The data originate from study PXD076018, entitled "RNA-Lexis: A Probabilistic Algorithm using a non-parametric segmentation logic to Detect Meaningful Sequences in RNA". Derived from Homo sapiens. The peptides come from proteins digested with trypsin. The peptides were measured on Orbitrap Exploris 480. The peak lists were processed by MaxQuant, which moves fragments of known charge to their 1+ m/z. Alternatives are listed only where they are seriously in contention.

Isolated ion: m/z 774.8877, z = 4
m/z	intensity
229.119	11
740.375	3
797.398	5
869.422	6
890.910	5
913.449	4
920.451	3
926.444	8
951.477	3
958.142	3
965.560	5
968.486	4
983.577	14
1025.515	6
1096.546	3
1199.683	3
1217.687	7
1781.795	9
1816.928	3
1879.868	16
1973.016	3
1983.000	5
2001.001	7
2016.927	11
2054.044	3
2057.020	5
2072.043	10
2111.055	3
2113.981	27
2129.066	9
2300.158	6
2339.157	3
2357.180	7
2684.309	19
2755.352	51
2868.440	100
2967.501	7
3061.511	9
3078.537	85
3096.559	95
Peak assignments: 740.38 (y6) | 926.44 (y7) | 1025.52 (y8) | 1096.55 (y9) | 890.91 (y14++) | 1879.87 (y15) | 2016.93 (y16) | 2113.98 (y17) | 2684.31 (y22) | 2755.35 (y23) | 2868.44 (y24) | 2967.50 (y25) | 229.12 (b2) | 983.58 (b9) | 1217.69 (b11) | 2001.00 (b17) | 2072.04 (b18) | 2357.18 (b20) | 965.56 (b9-H2O) | 1199.68 (b11-H2O) | 1983.00 (b17-H2O) | 2054.04 (b18-H2O) | 2339.16 (b20-H2O) | 1973.02 (a17) | 3096.56 (p)
Peptide: EVLAGRPLFPHVLC(cam)HNC(cam)AVE(cam)FNFGQK - outside chance, 20%; or EVLAGRPLFPHVLC(cam)HNC(cam)AVEFNFGQK(cam) - outside chance, 15%
The doubt is over which residue is modified.